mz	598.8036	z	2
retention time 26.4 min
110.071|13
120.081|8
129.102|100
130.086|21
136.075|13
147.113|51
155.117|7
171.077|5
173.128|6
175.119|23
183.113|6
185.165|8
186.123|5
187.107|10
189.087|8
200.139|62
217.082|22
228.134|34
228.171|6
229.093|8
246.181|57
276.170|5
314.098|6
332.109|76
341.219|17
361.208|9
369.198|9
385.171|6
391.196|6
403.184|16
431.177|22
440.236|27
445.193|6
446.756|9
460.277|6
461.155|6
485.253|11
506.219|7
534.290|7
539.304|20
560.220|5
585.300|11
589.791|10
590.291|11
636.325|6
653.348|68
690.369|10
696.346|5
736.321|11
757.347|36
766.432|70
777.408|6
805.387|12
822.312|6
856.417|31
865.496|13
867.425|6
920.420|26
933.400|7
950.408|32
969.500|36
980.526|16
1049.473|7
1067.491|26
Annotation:
- H immonium, 110.071
- y1+, 175.119
- a2+, 189.087
- b2+, 217.082
- internal VAG, 228.134
- b3-H2O+, 314.098
- b3+, 332.109
- y3+, 369.198
- a4+, 403.184
- b4+, 431.177
- y4+, 440.236
- y5+, 539.304
- prec-NH3++, 590.291
- y6-NH3+, 636.325
- y6+, 653.348
- y7+, 766.432
- y8+, 865.496
- b9-H2O+, 867.425
- y9+, 980.526
Best candidate: TDDVLNVAGHR, near certain, 99%
Modified residues: none
Elemental formula: C49H81N17O18
Precursor error: -1.6 ppm
Backbone bonds with an ion: 8 of 10
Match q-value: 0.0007
Observed mass: 1195.593 Da
Order not shown by the fragments: T1-D2, G9-H10

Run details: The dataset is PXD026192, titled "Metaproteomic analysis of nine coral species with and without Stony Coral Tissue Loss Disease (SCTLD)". Recorded for this sample: organism: Dichocoenia stokesii; material: coral nubbin (tissue with skeleton). Digest: trypsin. The peptides were measured on Orbitrap Fusion Lumos.